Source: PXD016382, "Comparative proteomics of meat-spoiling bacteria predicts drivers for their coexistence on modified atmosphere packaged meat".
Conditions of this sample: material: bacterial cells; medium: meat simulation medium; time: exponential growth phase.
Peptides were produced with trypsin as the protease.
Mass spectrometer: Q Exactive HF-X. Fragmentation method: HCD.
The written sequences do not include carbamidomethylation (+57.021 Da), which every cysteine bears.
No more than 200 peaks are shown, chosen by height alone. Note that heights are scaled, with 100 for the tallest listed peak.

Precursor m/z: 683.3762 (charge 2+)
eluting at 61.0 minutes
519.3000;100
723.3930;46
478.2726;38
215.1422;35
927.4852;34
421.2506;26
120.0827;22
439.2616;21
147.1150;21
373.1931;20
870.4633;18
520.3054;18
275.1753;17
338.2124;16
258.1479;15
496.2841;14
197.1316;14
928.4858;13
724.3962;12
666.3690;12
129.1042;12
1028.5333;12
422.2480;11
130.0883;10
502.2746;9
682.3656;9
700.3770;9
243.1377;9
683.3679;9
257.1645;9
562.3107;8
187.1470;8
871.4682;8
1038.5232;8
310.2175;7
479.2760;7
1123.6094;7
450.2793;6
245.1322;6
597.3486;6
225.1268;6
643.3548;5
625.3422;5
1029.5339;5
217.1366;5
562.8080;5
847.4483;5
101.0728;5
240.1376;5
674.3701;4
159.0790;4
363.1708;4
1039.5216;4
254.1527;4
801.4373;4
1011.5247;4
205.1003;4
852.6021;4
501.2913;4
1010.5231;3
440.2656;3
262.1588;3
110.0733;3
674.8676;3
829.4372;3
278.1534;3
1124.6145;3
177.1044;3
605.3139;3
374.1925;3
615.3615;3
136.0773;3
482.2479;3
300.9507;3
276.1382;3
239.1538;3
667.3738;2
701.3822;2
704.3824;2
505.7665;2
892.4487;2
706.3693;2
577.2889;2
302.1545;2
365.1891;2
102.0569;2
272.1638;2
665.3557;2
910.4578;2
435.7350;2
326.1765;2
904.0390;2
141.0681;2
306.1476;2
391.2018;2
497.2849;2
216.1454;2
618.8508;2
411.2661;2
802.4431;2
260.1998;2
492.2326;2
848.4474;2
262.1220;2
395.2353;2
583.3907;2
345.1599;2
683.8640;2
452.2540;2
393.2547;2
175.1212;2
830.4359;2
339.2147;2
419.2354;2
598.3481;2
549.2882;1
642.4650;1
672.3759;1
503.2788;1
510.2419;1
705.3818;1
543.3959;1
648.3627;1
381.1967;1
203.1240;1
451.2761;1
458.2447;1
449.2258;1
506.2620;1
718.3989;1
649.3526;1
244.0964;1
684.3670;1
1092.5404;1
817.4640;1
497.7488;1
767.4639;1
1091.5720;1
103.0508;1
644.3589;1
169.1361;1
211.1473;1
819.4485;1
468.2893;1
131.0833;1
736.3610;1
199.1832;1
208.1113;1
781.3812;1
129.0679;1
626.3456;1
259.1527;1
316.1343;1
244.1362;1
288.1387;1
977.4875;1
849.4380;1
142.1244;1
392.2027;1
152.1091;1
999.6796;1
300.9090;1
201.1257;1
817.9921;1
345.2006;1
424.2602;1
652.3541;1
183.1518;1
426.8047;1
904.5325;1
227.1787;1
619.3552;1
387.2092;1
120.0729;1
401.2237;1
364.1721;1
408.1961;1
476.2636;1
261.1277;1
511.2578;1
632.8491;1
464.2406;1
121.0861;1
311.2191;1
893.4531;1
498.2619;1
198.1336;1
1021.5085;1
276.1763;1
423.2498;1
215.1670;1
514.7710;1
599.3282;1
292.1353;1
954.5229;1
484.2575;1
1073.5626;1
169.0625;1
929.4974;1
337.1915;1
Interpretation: (-18.01)-ELLTGFGFPFQK (low, 60%); alternatively something else (low, 40%)
Observed mass: 1364.738 Da
Explained peaks: 101.07: immonium Q | 102.06: immonium E | 120.08: immonium F | 121.09: immonium F 13C | 129.10: y1-H2O+ | 130.09: y1-NH3+ | 131.08: TG-CO internal | 141.07: TG-H2O internal | 147.12: y1+ | 159.08: TG internal | 177.10: GF-CO internal | 187.15: LT-CO internal | 197.13: a2+ | 198.13: a2+ 13C | 199.18: LL-CO internal | 205.10: GF internal | 215.14: LT internal | 216.15: LT internal 13C | 217.14: FP-CO internal | 225.13: b2+ | 227.18: LL internal | 245.13: FP internal | 254.15: LTG-H2O internal | 257.16: y2-H2O+ | 258.15: y2-NH3+ | 259.15: y2-NH3+ 13C | 262.12: GFG internal | 272.16: LTG internal | 275.18: y2+ | 276.14: FQ internal | 276.18: y2+ 13C | 288.14: TGF-H2O internal | 302.15: GFP internal | 306.15: TGF internal | 310.22: a3+ | 311.22: a3+ 13C | 338.21: b3+ | 339.21: b3+ 13C | 363.17: TGFG internal | 364.17: TGFG internal 13C | 373.19: PFQ internal | 374.19: PFQ internal 13C | 392.20: FPF internal | 411.27: a4+ | 419.24: LTGF internal | 421.25: b4-H2O+ | 422.25: y3+ | 423.25: y3+ 13C | 435.74: y7++ | 439.26: b4+ | 440.27: b4+ 13C | 449.23: FGFP internal | 468.29: a5+ | 478.27: b5-H2O+ | 479.28: b5-H2O+ 13C | 496.28: b5+ | 497.28: b5+ 13C | 501.29: y4-H2O+ | 502.27: y4-NH3+ | 503.28: y4-NH3+ 13C | 505.77: y9-H2O++ | 506.26: y9-NH3++ | 514.77: y9++ | 519.30: y4+ | 520.31: y4+ 13C | 562.31: y10-H2O++ | 562.81: y10-H2O++ 13C | 615.36: a6+ | 618.85: y11-H2O++ | 619.36: y11-H2O++ 13C | 625.34: b6-H2O+ | 626.35: b6-H2O+ 13C | 643.35: b6+ | 644.36: b6+ 13C | 666.37: y5+ | 667.37: y5+ 13C | 674.37: parent-H2O++ | 674.87: parent-H2O++ 13C | 700.38: b7+ | 701.38: b7+ 13C | 706.37: y6-NH3+ | 723.39: y6+ | 724.40: y6+ 13C | 819.45: a8+ | 829.44: b8-H2O+ | 830.44: b8-H2O+ 13C | 847.45: b8+ | 848.45: b8+ 13C | 870.46: y7+ | 871.47: y7+ 13C | 910.46: y8-NH3+ | 927.49: y8+ | 928.49: y8+ 13C | 929.50: y8+ 13C2 | 1010.52: y9-H2O+ | 1011.52: y9-H2O+ 13C | 1028.53: y9+ | 1029.53: y9+ 13C | 1073.56: b10-H2O+ | 1091.57: b10+ | 1123.61: y10-H2O+ | 1124.61: y10-H2O+ 13C